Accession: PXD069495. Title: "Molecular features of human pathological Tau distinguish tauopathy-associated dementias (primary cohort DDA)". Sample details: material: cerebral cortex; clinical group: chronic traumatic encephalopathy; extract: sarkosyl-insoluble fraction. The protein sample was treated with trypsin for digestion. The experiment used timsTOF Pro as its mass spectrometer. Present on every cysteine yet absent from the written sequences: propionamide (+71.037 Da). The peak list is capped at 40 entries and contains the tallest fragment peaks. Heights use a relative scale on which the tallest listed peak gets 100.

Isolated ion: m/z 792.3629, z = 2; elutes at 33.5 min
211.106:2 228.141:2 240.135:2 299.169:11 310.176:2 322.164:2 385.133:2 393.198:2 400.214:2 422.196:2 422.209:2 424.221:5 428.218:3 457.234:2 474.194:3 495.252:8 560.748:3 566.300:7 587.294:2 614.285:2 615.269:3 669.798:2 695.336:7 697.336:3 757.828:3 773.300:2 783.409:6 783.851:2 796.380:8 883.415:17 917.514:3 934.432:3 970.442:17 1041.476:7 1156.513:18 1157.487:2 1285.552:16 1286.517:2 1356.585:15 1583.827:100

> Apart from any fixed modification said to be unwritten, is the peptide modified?
Modifications to report: none.

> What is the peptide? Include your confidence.
NLAEDASSTEAAGGYK
Probability correct: 99%

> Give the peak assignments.
211.106,b_2-NH3
299.169,b_3
310.176,y_2
424.221,y_4
428.218,b_4
495.252,y_5
566.300,y_6
614.285,b_6
669.798,y_14-H2O²⁺
695.336,y_7
783.851,p-NH3²⁺
796.380,y_8
883.415,y_9
970.442,y_10
1041.476,y_11
1156.513,y_12
1285.552,y_13
1356.585,y_14

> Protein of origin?
Rho guanine nucleotide exchange factor 11 (ARHGEF11, O15085), residues 1306 to 1321.

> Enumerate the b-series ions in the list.
b3, b4 and b6.